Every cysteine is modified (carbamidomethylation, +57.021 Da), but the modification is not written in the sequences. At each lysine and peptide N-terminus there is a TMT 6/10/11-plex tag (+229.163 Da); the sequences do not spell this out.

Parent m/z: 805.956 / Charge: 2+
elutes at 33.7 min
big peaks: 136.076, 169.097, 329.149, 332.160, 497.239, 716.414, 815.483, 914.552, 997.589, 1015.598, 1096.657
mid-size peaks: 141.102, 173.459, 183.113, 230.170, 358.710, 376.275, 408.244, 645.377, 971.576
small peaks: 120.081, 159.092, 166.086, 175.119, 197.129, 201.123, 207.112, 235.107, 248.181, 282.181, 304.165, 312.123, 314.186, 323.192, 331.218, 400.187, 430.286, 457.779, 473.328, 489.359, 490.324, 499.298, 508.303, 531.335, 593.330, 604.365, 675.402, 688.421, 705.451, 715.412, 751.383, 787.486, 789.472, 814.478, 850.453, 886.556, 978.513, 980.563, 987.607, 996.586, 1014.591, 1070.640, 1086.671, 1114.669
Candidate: TVTNAVVTVPAYF (99%)
Modifications: only the fixed ones
Formula: C73[13C]4H120N15[15N]O21
Calculated mass: 1609.8918 Da
Cleavages seen: 12 of 12
Species: Homo sapiens
Observed mass: 1609.897 Da
Termini: one end was not made by the enzyme
Residues the ladder does not order: none
Fragment assignments: 120.081 = immonium F; 136.076 = immonium Y; 141.102 = int PA-CO; 166.086 = y_1; 169.097 = int PA; 183.113 = int VT-H2O; 197.129 = int VP; 201.123 = int VT; 207.112 = int AY-CO; 230.170 = tag ion; 235.107 = int AY; 329.149 = y_2; 331.218 = b_1; 332.160 = int PAY; 400.187 = y_3; 430.286 = b_2; 497.239 = y_4; 531.335 = b_3; 645.377 = b_4; 688.421 = a_5; 716.414 = b_5; 787.486 = a_6; 815.483 = b_6; 886.556 = a_7; 914.552 = b_7; 987.607 = a_8; 997.589 = b_8-H2O; 1015.598 = b_8; 1086.671 = a_9; 1096.657 = b_9-H2O; 1114.669 = b_9

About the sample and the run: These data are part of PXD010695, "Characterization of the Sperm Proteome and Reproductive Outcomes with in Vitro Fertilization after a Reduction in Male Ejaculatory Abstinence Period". The sample was prepared from Homo sapiens. The sample: material: sperm from semen; clinical group: normal. Protein digestion was performed with trypsin. Instrument: Orbitrap Fusion, HCD.